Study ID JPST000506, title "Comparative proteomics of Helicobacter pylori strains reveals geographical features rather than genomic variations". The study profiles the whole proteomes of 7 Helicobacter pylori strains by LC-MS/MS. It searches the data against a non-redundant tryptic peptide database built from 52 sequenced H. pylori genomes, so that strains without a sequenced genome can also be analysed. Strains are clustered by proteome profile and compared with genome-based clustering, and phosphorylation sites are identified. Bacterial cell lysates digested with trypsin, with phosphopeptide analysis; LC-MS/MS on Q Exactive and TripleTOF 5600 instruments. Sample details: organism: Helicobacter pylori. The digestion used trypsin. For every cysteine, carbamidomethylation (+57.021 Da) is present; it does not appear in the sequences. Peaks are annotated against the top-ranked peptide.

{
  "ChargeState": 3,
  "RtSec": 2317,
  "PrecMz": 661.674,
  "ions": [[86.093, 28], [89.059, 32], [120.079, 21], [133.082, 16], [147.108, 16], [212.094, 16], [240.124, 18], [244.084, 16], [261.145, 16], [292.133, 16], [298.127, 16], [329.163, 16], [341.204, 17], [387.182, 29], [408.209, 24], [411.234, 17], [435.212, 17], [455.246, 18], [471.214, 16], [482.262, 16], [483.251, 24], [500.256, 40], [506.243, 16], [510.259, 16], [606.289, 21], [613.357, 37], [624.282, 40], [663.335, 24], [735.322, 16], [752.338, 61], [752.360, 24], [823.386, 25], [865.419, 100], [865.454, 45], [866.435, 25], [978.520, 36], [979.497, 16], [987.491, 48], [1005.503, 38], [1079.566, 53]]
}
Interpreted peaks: y10 = 1079.566; y8 = 865.454; b6 = 613.357; y9 = 978.520; b4 = 387.182; y7 = 752.360; Imm-F = 120.079; y6-H2O = 606.289; y7-NH3 = 735.322; b5-H2O = 482.262
Possible peptides: {"LSDALLYQTLLQDTFGGK": 0.90}
Modified residues: none | Elemental formula: C90H143N21O29 | Theoretical neutral mass: 1982.0361 Da | Explained intensity: 27% | Backbone bonds with an ion: 6 of 17 | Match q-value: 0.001 | Neutral mass: 1982.000 Da | Residues whose order the peaks leave open: L1-A4, Y7-Q8, Q12-K18